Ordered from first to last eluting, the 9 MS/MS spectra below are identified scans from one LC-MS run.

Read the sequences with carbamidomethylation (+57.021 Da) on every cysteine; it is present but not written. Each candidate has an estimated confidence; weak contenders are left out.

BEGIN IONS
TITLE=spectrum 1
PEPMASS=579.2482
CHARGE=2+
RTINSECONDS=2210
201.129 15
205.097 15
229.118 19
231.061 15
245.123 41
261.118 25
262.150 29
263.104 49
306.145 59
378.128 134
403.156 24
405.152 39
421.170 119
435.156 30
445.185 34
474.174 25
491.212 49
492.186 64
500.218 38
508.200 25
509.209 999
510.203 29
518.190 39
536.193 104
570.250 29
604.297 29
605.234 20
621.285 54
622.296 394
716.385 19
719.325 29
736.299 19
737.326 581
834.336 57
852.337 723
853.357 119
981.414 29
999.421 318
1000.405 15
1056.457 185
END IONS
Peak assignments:
262.150: y2 +SR
509.209: y4 +SC
622.296: y5 +I
737.326: y6 +D
852.337: y7 +D
999.421: y8 +F
500.218: y8++
1056.457: y9 +G
306.145: b3 +TGF
421.170: b4 +D
536.193: b5 +D
245.123: y2-NH3
405.152: y3-NH3
491.212: y4-H2O
492.186: y4-NH3
604.297: y5-H2O
719.325: y6-H2O
834.336: y7-H2O
981.414: y8-H2O
403.156: b4-H2O
518.190: b5-H2O
508.200: a5
570.250: p-H2O++
205.097: int. GF
229.118: int. DI
231.061: int. DD
263.104: int. FD
378.128: int. FDD
Candidate peptides:
* TGFDDISCSR, probability 0.99
Molecular formula: C46H72N14O19S
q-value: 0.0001
From protein: C-type lectin domain-containing protein (GSONMT00064360001, A0A060W1N4)
Residues whose order the peaks leave open: S7-C8, S9-R10

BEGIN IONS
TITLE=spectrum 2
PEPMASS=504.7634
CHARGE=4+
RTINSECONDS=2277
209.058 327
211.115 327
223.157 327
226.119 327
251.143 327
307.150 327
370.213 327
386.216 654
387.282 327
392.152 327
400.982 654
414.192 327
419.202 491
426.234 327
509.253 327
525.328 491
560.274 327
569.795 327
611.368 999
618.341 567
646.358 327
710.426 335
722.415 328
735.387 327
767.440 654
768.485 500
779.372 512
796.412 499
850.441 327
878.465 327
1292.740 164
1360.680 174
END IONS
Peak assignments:
611.368: y5
710.426: y6 +V
767.440: y7 +G
569.795: y10++ +ENQ
386.216: b4
779.372: b7 +YET
Candidate peptides:
* AGTRYETVENQGVSHVLR, probability 0.90
Molecular formula: C85H138N28O29
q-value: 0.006
Residues whose order the peaks leave open: A1-R4, Y5-T7, E9-Q11, S14-R18

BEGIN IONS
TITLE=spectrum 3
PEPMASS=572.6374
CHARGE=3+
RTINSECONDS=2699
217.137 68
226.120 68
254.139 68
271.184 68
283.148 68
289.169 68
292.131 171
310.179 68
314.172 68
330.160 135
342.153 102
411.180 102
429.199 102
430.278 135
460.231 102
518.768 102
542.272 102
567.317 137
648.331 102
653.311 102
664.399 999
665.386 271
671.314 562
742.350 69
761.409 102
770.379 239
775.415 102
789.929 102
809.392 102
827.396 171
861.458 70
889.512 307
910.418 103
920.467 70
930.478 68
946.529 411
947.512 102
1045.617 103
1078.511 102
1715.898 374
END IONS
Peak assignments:
430.278: y4
664.399: y6 +PH
889.512: y8 +PQ
946.529: y9 +G
761.409: y14++
789.929: y15++ +G
342.153: b3 +HGF
542.272: b5 +SI
671.314: b6 +E
770.379: b7 +V
827.396: b8 +G
775.415: y7-NH3
411.180: b4-H2O
653.311: b6-H2O
809.392: b8-H2O
1715.898: p
226.120: int. PQ
292.131: int. GFS
460.231: int. PQPH
Candidate peptides:
* HGFSIEVGPQPHGVVR, probability 0.99
Molecular formula: C77H118N24O21
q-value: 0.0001
Residues whose order the peaks leave open: S4-I5, P9-Q10, P11-H12, G13-R16

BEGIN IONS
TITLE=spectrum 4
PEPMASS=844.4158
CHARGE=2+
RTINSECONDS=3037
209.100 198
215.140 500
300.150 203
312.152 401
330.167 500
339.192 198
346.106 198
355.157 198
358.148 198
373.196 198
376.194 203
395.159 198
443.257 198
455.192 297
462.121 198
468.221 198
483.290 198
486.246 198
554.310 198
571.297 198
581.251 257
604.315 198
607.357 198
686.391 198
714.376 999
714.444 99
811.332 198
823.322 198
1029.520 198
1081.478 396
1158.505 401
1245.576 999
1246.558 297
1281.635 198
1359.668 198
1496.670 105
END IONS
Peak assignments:
1245.576: y11
215.140: b2 +IT
330.167: b3 +D
443.257: b4 +I
312.152: b3-H2O
358.148: int. PEM
Candidate peptides:
* ITDISEGEEPPEMLK, probability 0.90
Molecular formula: C72H118N16O28S
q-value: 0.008
From protein: Macrophage-capping protein (LOC110531827, A0A8C7P5M9)
Residues whose order the peaks leave open: I1-T2, S5-K15

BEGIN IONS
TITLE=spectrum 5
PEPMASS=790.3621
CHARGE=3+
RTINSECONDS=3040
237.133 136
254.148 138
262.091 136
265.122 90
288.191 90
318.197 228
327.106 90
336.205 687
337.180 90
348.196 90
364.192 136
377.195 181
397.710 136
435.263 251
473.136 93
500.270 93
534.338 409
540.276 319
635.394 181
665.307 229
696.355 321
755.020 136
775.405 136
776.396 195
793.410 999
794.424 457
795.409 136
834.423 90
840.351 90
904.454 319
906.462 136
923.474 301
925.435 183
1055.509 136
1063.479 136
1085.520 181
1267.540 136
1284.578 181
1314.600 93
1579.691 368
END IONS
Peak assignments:
540.276: y4
696.355: y6 +GV
793.410: y7 +P
1085.520: y9 +YE
1314.600: y11 +DN
336.205: b3 +VVH
435.263: b4 +V
534.338: b5 +V
635.394: b6 +T
318.197: b6++
795.409: b7 +C
1055.509: b9 +EM
1284.578: b11 +DN
775.405: y7-H2O
776.396: y7-NH3
904.454: y8-H2O
906.462: b8-H2O
1267.540: b11-NH3
Candidate peptides:
* VVHVVTCEMDNYEPGVYTEK, probability 0.99
Molecular formula: C103H157N25O35S2
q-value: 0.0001
Residues whose order the peaks leave open: V1-H3, E8-M9, D10-N11, Y12-E13, G15-V16, Y17-K20

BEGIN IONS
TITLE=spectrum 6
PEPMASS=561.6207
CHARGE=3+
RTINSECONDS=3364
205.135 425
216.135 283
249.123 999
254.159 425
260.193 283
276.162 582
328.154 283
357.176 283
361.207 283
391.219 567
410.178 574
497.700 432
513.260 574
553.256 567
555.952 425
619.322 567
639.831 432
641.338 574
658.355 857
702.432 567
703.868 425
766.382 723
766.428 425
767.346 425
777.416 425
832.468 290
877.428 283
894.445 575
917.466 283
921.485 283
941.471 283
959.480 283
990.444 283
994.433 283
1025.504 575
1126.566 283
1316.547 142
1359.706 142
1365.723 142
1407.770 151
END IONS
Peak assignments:
619.322: y5
894.445: y7 +QF
1025.504: y8 +M
513.260: y8++
703.868: y12++
658.355: b6
917.466: b8 +MQ
639.831: b11++ +FTL
877.428: y7-NH3
641.338: b6-NH3
249.123: a2
555.952: p-NH3+++
Candidate peptides:
* FEKPGVMQFTLEEK, probability 0.90
Molecular formula: C77H119N17O23S
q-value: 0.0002
Residues whose order the peaks leave open: F1-E2, K3-V6, T10-L11, E12-K14

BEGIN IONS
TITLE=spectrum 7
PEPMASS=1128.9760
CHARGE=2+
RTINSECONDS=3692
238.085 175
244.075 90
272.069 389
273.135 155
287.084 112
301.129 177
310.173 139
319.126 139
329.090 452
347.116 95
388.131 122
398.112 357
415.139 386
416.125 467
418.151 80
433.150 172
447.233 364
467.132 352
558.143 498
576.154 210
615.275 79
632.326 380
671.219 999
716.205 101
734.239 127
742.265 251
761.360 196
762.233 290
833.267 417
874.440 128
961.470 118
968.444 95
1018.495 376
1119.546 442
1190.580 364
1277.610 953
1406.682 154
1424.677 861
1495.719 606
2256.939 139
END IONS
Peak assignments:
310.173: y2 +YK
447.233: y3 +H
632.326: y5 +GQ
761.360: y6 +E
874.440: y7 +L
961.470: y8 +S
1018.495: y9 +G
1119.546: y10 +T
1190.580: y11 +A
1277.610: y12 +S
1424.677: y13 +F
1495.719: y14 +A
272.069: b2 +[Gln->pyro-Glu]-QC
329.090: b3 +G
416.125: b4 +S
576.154: b5 +C
762.233: b6 +W
833.267: b7 +A
1406.682: y13-H2O
398.112: b4-H2O
558.143: b5-H2O
244.075: a2
388.131: a4
734.239: a6
2256.939: p
273.135: int. HY-CO
301.129: int. HY
347.116: int. CW
418.151: int. CWA
Candidate peptides:
* [Gln->pyro-Glu]-QCGSCWAFSATGSLEGQHYK, probability 0.99
Molecular formula: C97H137N27O32S2
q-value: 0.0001
Residues whose order the peaks leave open: Q1-C2, G16-Q17, Y19-K20

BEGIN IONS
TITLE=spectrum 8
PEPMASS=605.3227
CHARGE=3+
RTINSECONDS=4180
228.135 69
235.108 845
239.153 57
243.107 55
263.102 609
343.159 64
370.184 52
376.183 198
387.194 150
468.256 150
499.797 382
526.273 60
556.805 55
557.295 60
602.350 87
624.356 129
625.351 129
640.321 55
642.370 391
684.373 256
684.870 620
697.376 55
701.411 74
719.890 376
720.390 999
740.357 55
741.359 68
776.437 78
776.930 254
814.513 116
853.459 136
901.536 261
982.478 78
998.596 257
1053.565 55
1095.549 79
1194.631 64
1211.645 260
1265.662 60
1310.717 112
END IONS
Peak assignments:
387.194: y3 +PDR
642.370: y5 +VR
1211.645: y10
1310.717: y11 +V
684.373: y12++ +G
719.890: y13++ +A
776.437: y14++ +I
263.102: b2 +DF
376.183: b3 +I
526.273: y4-NH3
624.356: y5-H2O
740.357: y6-NH3
853.459: y7-NH3
1095.549: y9-NH3
1194.631: y10-NH3
235.108: a2
228.135: int. AGV
243.107: int. NQ
468.256: int. DVRP
Candidate peptides:
* DFIAGVVNQLDVRPDR, probability 0.90
Molecular formula: C79H128N24O25
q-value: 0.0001
Residues whose order the peaks leave open: D1-F2, V7-D11, V12-R13, P14-R16

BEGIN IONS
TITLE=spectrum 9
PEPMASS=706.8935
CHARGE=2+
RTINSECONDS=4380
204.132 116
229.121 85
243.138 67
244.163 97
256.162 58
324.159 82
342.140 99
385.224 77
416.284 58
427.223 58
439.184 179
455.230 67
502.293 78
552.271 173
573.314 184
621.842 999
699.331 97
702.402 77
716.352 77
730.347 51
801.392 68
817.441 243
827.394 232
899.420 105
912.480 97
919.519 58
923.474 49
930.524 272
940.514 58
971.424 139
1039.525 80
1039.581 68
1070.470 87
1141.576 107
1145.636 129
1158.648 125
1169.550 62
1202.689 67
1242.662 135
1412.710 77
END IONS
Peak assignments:
204.132: y2 +GK
416.284: y4 +LV
919.519: y8
1145.636: y10 +PE
573.314: y10++
1242.662: y11 +P
621.842: y11++
699.331: int. PPEDIF
Candidate peptides:
* GIPPEDIFQLVGK, probability 0.90
Molecular formula: C66H105N15O19
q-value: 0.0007
Residues whose order the peaks leave open: G1-I2, P4-E5, D6-Q9, L10-V11, G12-K13

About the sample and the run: Sample source (organism): Oncorhynchus mykiss. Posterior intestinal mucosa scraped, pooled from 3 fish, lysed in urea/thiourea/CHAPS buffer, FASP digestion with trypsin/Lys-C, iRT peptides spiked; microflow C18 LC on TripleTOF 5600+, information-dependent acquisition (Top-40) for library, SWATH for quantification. The sample: material: posterior intestinal mucosa; treatment: Yersinia ruckeri biotype 1 (CSF007-82) bath exposure; time: 3 days post exposure; extract: FASP tryptic digest. Proteolysis was carried out with trypsin. Instrument = TripleTOF 5600.